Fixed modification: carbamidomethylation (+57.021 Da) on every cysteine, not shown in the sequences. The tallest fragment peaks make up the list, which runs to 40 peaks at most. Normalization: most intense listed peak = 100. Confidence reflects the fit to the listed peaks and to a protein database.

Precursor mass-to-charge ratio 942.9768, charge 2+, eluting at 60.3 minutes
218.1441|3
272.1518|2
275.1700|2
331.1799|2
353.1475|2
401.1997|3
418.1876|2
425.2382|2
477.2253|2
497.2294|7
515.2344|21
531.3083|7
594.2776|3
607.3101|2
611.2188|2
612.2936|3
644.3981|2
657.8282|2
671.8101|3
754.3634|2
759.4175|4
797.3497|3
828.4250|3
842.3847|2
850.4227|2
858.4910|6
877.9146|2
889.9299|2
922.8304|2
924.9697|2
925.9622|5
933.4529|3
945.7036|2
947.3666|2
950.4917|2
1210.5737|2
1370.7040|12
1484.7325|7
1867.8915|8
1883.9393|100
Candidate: ETLGNPNSDVVDIEAIAK (0.45); alternatively ETLGNPNSDVVDIEALAK (0.45)
The I/L forms fit the peaks equally well.
Fragment matches under the best match: 401.1997 = b4, 497.2294 = b5-H2O, 531.3083 = y5, 594.2776 = b6-H2O, 612.2936 = b6, 644.3981 = y6, 759.4175 = y7, 858.4910 = y8, 1370.7040 = y13

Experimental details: Proteins were proteolysed with trypsin.